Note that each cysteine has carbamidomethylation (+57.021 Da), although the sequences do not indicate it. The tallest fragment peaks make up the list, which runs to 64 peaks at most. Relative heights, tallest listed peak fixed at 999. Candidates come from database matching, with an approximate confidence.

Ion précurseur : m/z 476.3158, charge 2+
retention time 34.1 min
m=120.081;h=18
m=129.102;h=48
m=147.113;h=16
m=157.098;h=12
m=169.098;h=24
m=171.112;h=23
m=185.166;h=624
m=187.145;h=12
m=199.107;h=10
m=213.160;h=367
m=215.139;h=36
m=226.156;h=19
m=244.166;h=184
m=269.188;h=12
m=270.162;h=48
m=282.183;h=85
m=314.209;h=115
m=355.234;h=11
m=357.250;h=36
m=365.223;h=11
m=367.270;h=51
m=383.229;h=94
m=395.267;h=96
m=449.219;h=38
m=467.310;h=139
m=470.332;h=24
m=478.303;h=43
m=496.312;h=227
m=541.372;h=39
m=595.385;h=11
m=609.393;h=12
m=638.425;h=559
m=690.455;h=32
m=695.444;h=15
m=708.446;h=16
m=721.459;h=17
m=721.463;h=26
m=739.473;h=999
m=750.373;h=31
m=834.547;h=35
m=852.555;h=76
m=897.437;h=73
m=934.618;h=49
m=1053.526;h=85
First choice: VITPALIPK
Assignment confidence: secure, 99%
Close rivals: n/a
PTMs: none | Backbone bonds with an ion: 8 of 8 | Neutral mass: 950.617 Da
Fragment matches:
ion	m/z
y1-H2O+	129.102
y1+	147.113
internal PA	169.098
internal TP-CO	171.112
a2+	185.166
internal IT-CO	187.145
internal TP	199.107
b2+	213.160
internal IT	215.139
y2-H2O+	226.156
y2+	244.166
internal PAL	282.183
b3+	314.209
y3+	357.250
internal ITPA	383.229
internal PALI	395.267
precursor-H2O++	467.310
y4+	470.332
y5+	541.372
b6+	595.385
y6+	638.425
b7-H2O+	690.455
y7-H2O+	721.459
y7+	739.473
y8-H2O+	834.547
y8+	852.555

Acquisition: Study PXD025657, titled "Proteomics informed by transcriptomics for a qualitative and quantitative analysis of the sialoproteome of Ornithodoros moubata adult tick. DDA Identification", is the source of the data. Derived from Ornithodoros moubata. The sample: material: saliva; time: adult. Protein cleavage by trypsin. The peptides were measured on TripleTOF 6600.